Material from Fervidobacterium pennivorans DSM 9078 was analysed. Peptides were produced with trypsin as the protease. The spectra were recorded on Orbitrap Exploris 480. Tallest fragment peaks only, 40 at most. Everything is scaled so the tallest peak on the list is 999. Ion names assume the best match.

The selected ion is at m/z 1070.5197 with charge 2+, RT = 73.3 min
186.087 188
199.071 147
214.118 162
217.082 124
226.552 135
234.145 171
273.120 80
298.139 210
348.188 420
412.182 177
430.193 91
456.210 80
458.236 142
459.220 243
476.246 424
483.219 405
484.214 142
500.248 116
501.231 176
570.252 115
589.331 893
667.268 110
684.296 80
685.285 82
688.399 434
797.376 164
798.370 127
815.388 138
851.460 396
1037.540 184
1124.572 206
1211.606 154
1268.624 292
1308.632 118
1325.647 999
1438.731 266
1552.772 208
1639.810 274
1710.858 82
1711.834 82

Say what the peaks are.
y2 (234.145), y3 (348.188), y4 (476.246), y5 (589.331), y6 (688.399), y7 (851.460), y8 (1037.540), y9 (1124.572), y10 (1211.606), y11 (1268.624), y12 (1325.647), y13 (1438.731), y14 (1552.772), y15 (1639.810), y16 (1710.858), b2 (217.082), b4 (430.193), b5 (501.231), b8 (815.388), y4-H2O (458.236), y4-NH3 (459.220), y12-NH3 (1308.632), b2-H2O (199.071), b3-H2O (298.139), b4-H2O (412.182), b5-H2O (483.219), b6-H2O (570.252), b7-H2O (684.296), b7-NH3 (685.285), b8-H2O (797.376), b8-NH3 (798.370), int. NA (186.087), int. VN (214.118), int. NAS (273.120)

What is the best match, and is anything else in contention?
{"ESVNASNLGGSSWYVLQNSK": "secure, 99%"}

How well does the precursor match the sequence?
+0.7 ppm, based on a calculated m/z of 1070.5189.

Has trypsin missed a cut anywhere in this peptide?
No.